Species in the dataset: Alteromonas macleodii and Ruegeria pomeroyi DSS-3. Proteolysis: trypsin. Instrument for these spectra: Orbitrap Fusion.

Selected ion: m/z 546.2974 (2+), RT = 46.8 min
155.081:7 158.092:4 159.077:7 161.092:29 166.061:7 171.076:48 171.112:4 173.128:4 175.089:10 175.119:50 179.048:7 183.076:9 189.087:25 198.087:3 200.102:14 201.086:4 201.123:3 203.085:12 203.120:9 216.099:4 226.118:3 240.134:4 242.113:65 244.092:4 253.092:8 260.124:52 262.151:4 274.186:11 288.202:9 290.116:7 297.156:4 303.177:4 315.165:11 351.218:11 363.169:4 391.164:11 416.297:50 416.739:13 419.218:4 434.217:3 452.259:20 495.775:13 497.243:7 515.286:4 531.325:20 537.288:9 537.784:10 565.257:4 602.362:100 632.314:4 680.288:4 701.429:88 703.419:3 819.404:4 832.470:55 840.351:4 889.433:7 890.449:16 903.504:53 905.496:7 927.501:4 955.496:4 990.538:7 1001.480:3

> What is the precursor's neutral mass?
First m/z − 1.00728, then × 2: 1090.580 Da.

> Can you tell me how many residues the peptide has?
10 amino acid residues.

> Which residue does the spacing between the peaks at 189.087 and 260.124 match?
Between the peaks lies a gap of 71.037, matching alanine (A), for which the residue mass is 71.037.

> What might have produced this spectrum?
TSAMVADKLR
Certainty: 0.99

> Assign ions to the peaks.
175.119 is y1, 288.202 is y2, 416.297 is y3, 531.325 is y4, 602.362 is y5, 701.429 is y6, 351.218 is y6++, 832.470 is y7, 416.739 is y7++, 903.504 is y8, 452.259 is y8++, 990.538 is y9, 495.775 is y9++, 189.087 is b2, 260.124 is b3, 391.164 is b4, 158.092 is y1-NH3, 171.076 is b2-H2O, 242.113 is b3-H2O, 161.092 is a2, 363.169 is a4, 537.288 is parent-H2O++, 537.784 is parent-NH3++, 159.077 is int. SA, 171.112 is int. VA, 175.089 is int. AM-CO, 203.085 is int. AM, 290.116 is int. SAM, 315.165 is int. ADK

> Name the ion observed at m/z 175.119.
That's y1 at m/z 175.119, in other words the last residue (R), charge 1+.

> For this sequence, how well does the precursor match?
-0.2 ppm, based on a calculated m/z of 546.2975.